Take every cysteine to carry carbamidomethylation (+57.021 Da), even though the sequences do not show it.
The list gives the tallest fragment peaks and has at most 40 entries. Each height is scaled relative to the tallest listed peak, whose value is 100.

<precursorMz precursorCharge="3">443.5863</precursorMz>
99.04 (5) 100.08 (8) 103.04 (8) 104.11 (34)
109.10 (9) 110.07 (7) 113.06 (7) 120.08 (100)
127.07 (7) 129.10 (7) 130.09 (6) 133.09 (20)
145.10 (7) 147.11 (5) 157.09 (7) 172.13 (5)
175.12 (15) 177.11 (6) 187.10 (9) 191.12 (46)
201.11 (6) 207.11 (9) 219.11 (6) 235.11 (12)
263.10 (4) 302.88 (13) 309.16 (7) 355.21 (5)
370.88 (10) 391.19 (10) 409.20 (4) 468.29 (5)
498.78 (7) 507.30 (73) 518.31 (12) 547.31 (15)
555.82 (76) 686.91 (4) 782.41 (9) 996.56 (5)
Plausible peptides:
1) AFPPLREPVFR - probable
Modified residues: none | Elemental formula: C64H97N17O14 | Mass error: -2.3 ppm | Bonds covered: 4 of 10 | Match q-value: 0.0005 | Measured neutral mass: 1327.737 Da | Stretches of unproven order: A1-F2, P4-E7, P8-F10
Ion assignments:
* 175.12 = y1
* 518.31 = y4
* 507.30 = y8(2+)
* 555.82 = y9(2+)
* 370.88 = y9(3+)
* 219.11 = b2
* 996.56 = y8-NH3
* 498.78 = y8-NH3(2+)
* 547.31 = y9-NH3(2+)
* 191.12 = a2
* 120.08 = immonium F

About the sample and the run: Sample organism: Mus musculus. The sample was digested using trypsin. The instrument in this experiment was Q Exactive; ions were fragmented by HCD.